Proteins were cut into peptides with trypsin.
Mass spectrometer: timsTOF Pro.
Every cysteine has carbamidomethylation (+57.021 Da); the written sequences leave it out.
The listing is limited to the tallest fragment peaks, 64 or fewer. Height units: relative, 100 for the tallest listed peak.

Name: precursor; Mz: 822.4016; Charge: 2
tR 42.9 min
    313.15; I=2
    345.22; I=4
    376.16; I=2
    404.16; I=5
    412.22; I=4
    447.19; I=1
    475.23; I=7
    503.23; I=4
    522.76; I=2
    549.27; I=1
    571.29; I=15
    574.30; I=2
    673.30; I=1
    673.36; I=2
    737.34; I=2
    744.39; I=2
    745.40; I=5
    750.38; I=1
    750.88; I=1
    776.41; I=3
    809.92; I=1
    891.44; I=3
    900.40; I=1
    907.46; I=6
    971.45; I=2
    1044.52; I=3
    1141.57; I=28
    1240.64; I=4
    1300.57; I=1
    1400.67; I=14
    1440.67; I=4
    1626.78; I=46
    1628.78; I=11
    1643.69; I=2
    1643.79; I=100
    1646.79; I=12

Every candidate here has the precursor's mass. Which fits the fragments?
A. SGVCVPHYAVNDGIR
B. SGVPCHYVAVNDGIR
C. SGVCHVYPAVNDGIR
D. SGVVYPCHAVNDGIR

Answer: A, SGVCVPHYAVNDGIR. Totals of matched b and y ions: 16 for A, 8 for B, 10 for C and 8 for D.

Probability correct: 99%
Fragment matches: {"345.22": "y3", "574.30": "y5", "673.36": "y6", "744.39": "y7", "907.46": "y8", "1044.52": "y9", "522.76": "y9^2", "1141.57": "y10", "571.29": "y10^2", "1240.64": "y11", "1400.67": "y12", "750.38": "y13^2", "404.16": "b4", "503.23": "b5", "737.34": "b7", "900.40": "b8", "376.16": "a4", "475.23": "a5", "1643.79": "prec"}